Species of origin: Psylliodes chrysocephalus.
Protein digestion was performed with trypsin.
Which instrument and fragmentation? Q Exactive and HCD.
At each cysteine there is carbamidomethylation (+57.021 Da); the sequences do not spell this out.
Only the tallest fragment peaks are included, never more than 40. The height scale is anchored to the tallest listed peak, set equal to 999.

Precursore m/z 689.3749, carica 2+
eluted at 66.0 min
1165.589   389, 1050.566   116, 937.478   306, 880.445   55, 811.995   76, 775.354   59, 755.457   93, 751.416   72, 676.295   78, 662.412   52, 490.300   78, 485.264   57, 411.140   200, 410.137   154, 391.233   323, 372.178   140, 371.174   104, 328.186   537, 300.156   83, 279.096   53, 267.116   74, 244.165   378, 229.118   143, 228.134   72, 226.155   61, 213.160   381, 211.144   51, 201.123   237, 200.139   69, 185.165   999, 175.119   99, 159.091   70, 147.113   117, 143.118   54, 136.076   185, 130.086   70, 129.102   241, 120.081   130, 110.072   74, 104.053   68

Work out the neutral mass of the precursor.
That works out to 1376.735 Da: (m/z − 1.00728) × 2.

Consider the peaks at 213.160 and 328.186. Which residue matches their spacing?
Gap 115.026: aspartate (D), residue mass 115.027.

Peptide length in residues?
Its length is 12 residues.

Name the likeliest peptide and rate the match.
{"LVDLGENFVFPK": 0.99}

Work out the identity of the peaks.
120.08 F immonium, 129.10 y1-H2O, 130.09 y1-NH3, 147.11 y1, 185.17 a2, 201.12 int DL-CO, 213.16 b2, 226.16 y2-H2O, 229.12 int DL, 244.17 y2, 300.16 int LGE, 328.19 b3, 391.23 y3, 490.30 y4, 751.42 y6, 937.48 y8, 1050.57 y9, 1165.59 y10

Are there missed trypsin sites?
No.